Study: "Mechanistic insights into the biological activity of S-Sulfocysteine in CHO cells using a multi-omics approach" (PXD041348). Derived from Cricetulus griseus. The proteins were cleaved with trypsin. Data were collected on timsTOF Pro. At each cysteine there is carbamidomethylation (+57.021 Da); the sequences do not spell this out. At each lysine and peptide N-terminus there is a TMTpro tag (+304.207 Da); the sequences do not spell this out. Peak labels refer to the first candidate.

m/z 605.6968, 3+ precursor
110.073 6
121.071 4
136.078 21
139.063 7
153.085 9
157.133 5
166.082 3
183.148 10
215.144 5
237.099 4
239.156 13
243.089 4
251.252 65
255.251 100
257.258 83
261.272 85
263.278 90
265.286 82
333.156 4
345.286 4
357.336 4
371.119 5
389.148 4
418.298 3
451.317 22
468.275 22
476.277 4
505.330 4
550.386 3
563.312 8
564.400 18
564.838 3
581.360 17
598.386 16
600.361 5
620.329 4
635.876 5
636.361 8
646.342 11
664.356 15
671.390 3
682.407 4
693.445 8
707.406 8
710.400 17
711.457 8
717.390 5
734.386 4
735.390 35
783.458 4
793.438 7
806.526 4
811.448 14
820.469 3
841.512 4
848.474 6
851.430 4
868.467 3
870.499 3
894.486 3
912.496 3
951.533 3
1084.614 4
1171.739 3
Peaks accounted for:
- 468.28: b1
- 451.32: y1
- 564.40: y2
- 710.40: b3
- 581.36: b2
- 811.45: b4
- 693.45: y3
- 793.44: b4-18
- 682.41: a3
- 806.53: y4
- 783.46: a4
- 894.49: b5-18
- 912.50: b5
Possible peptides:
#1 YIETTPLEIK (confidence 99%)
Modifications: only the fixed ones
Elemental formula: C72[13C]14H141N13[15N]4O24
Intensity explained: 15%
Backbone bonds with an ion: 9 of 9
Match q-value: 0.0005
Neutral mass: 1814.069 Da